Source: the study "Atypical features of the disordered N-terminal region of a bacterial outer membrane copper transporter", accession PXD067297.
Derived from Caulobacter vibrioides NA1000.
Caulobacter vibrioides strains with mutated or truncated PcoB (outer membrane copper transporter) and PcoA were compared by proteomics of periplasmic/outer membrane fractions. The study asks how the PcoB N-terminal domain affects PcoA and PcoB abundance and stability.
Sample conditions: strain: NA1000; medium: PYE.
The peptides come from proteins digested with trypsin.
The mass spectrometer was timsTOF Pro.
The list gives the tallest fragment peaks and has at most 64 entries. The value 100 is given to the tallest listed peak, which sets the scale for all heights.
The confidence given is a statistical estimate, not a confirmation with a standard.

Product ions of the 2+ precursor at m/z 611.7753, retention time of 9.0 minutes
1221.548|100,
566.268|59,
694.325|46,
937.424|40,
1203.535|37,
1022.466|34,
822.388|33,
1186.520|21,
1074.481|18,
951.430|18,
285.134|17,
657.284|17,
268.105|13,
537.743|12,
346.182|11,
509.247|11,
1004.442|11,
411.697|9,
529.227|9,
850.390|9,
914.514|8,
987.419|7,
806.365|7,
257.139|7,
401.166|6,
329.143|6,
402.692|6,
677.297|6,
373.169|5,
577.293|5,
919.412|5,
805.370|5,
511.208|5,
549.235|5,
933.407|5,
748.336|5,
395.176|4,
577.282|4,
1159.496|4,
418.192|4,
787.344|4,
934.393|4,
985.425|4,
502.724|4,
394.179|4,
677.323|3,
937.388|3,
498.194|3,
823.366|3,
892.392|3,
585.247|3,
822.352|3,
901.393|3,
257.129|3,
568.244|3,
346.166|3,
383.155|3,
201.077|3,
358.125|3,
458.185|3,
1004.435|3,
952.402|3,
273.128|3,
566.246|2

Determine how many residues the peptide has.
Its length is 11 residues.

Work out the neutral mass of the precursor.
Multiplying (m/z − 1.00728) by 2 gives a neutral mass of 1221.536 Da.

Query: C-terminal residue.
Arginine, i.e. R.

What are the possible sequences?
AEAEQQGYNGR
Match probability: 99%
Alternative assignments: none in contention

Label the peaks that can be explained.
346.18 → y3
509.25 → y4
566.27 → y5
694.33 → y6
822.39 → y7
411.70 → y7++
951.43 → y8
1022.47 → y9
401.17 → b4
529.23 → b5
657.28 → b6
549.24 → y5-NH3
677.30 → y6-NH3
933.41 → y8-H2O
934.39 → y8-NH3
383.16 → b4-H2O
373.17 → a4
329.14 → internal AEQ
458.19 → internal EAEQ
Probable co-eluting peptide: FHSTGDTETAR, 2+, precursor 611.28. Ions: b2 285.13, y5 577.29, y8 850.39, y9 937.42, y10 1074.48